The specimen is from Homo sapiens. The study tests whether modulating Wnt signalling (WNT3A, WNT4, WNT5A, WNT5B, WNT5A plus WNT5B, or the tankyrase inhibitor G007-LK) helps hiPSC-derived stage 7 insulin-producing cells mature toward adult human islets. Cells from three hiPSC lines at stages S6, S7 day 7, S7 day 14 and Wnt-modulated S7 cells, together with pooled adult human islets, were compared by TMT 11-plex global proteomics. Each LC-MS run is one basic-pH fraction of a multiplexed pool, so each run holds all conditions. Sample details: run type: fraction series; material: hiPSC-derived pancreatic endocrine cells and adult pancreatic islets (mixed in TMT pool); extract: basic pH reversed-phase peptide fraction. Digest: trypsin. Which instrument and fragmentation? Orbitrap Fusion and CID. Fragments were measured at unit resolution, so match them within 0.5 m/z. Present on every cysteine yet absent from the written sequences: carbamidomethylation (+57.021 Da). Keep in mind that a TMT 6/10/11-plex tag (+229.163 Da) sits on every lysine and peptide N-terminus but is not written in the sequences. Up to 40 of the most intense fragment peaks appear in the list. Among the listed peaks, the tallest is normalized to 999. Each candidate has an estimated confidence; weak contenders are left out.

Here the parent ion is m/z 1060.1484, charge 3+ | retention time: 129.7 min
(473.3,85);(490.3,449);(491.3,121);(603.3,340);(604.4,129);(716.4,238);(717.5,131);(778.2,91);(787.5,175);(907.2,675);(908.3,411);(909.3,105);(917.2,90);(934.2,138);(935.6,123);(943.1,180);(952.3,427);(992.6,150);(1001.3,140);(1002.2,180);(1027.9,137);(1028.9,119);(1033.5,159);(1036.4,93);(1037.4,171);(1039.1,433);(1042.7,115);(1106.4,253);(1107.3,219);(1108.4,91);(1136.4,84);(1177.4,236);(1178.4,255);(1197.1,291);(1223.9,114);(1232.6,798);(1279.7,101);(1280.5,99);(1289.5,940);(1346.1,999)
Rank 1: GSCEDEPM(+15.99)DSTM(+15.99)DDAVAGDFALINK
Posterior probability: 0.90
Modified residues: oxidation on M8 and oxidation on M12 | Calculated mass: 3177.4194 Da | Error: +1.3 ppm | Cleavages seen: 9 of 24 | Species: Homo sapiens | Measured neutral mass: 3177.423 Da | Order not fixed by the main ion series: G1-D5, P7-A15, G18-F20, N24-K25
Annotated peaks: 490.3: y(2); 491.3: y(2) M+1; 603.3: y(3); 604.4: y(3) M+1; 716.4: y(4); 717.5: y(4) M+1; 778.2: b(5); 787.5: y(5); 907.2: b(6); 908.3: b(6) M+1; 952.3: b(15)^2; 1001.3: b(16)^2; 1027.9: b(17)-H2O^2; 1106.4: y(8); 1107.3: y(8) M+1; 1136.4: y(19)^2; 1177.4: y(9); 1279.7: b(22)-H2O^2